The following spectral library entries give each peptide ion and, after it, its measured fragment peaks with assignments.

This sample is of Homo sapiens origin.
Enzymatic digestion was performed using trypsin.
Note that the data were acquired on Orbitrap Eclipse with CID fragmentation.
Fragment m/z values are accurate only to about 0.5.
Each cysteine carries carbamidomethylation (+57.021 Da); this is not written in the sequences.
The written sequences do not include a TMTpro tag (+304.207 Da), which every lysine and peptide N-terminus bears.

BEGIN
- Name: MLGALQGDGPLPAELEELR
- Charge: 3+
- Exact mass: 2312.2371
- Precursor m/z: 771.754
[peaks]
395.91(18)
417.24(8) <y3>
436.34(8) <b1>
451.32(29)
452.30(13)
478.89(30) <y8^2>
488.33(13)
546.29(14) <y4>
550.35(9)
553.80(26)
565.45(13) <b9-18^2>
574.48(32) <b9^2>
583.96(52) <y10^2>
597.32(8)
599.69(8)
612.48(36) <y11^2>
613.59(9)
622.97(24) <b10^2>
625.21(8)
651.41(9)
652.53(8)
656.58(21)
659.32(14) <y5>
665.59(20)
669.61(9)
670.53(34)
672.94(17)
677.42(45) <b4>
678.48(14) <b4 isotope>
679.54(40) <b11^2>
680.48(7)
689.64(14)
698.49(31) <y13^2>
722.29(9)
753.70(17)
754.34(16)
762.69(12) <y14^2>
788.49(13) <y6>
790.48(32) <b5>
791.50(13) <b5 isotope>
819.00(10) <y15^2 or b14-18^2>
828.50(10)
884.56(7) <b15^2>
918.51(27) <b6>
919.49(10) <b6 isotope>
956.49(100) <y8>
957.50(45) <y8 isotope>
958.54(8)
975.47(8) <b7>
1004.73(8) <b17-18^2>
1013.70(11) <b17^2>
1061.22(8) <b18-18^2>
1070.37(14) <b18^2>
1073.55(8) <b8-17>
1074.46(25)
1090.60(24) <b8>
1091.63(8) <b8 isotope>
1092.53(8)
1147.61(30) <b9>
1148.60(13) <b9 isotope>
1166.67(26) <y10>
1167.66(19) <y10 isotope>
1339.71(13) <b11-18>
1357.84(19) <b11>
END
Confidence: 99%

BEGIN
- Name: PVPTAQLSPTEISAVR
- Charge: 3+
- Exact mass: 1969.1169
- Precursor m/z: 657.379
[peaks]
345.25(5) <y3>
376.87(16)
385.63(6)
393.35(6)
398.20(11)
432.27(7) <y4>
436.92(19) <y8^2>
440.93(10)
442.03(3)
442.77(15)
449.87(34) <b6^2>
451.00(12)
480.42(10) <y9^2>
497.38(4)
501.35(28) <b2>
502.34(6) <b2 isotope>
506.42(100) <b7^2>
507.35(8)
508.34(4)
527.96(12) <y10-18^2>
531.96(4)
533.12(3)
536.92(7) <y10^2>
540.97(9) <b8-18^2>
545.33(5) <y5>
549.92(68) <b8^2>
550.83(7)
560.38(9)
581.65(4)
582.48(12)
589.56(6)
598.37(5)
600.92(7) <y11^2>
622.36(9)
637.01(4)
639.53(6)
645.89(31)
648.44(4)
699.43(5) <b4>
704.53(5)
713.58(4)
735.28(4)
761.16(3)
770.21(23) <b12^2>
771.45(3)
775.45(4) <y7>
813.61(8) <b13^2>
840.20(5)
872.45(48) <y8>
873.48(22) <y8 isotope>
874.49(5)
898.59(33) <b15^2 or b6>
899.52(8)
900.46(15)
959.51(61) <y9>
960.51(30) <y9 isotope>
961.52(6)
1011.57(6) <b7>
1054.53(3) <y10-18>
1072.66(8) <y10>
1073.61(6) <y10 isotope>
1088.60(7)
1098.58(9) <b8>
1099.56(4) <b8 isotope>
END
Confidence: 99%

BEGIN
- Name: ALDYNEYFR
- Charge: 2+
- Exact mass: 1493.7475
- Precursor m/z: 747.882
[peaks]
305.17(5) <y2-17>
348.30(2) <a1>
376.26(11) <b1>
451.34(3)
468.17(2) <y3-17>
485.26(19) <y3>
486.44(2) <y3 isotope>
489.29(9) <b2>
505.57(5)
506.24(3)
598.35(2)
603.44(4)
604.36(81) <b3>
605.35(8) <b3 isotope>
614.26(2) <y4>
647.47(3)
648.41(8)
669.28(4)
711.30(2) <y5-17>
719.49(2)
727.17(6)
728.33(3)
729.58(3)
739.08(11) <prec-18^2>
767.34(5) <b4>
768.40(3)
826.47(4)
881.45(6) <b5>
882.49(2) <b5 isotope>
891.39(100) <y6>
892.42(26) <y6 isotope>
893.44(3)
982.49(3) <a6>
1006.45(13) <y7>
1007.46(6) <y7 isotope>
1009.45(2)
1010.54(30) <b6>
1011.56(7) <b6 isotope>
1119.46(16) <y8>
1120.50(6) <y8 isotope>
1173.55(14) <b7>
1174.58(3) <b7 isotope>
1190.55(5)
1262.58(2)
1263.47(2)
1265.60(8)
1266.58(4)
1316.63(3)
1317.69(2)
1320.62(9) <b8>
1321.58(5) <b8 isotope>
1322.57(3)
1333.65(18)
1334.59(33)
1335.60(24)
1336.62(18)
1337.61(32)
1338.61(31)
1339.60(47)
1340.58(42)
1341.58(11)
1363.63(2)
1365.62(3)
1368.59(2)
END
Confidence: 99%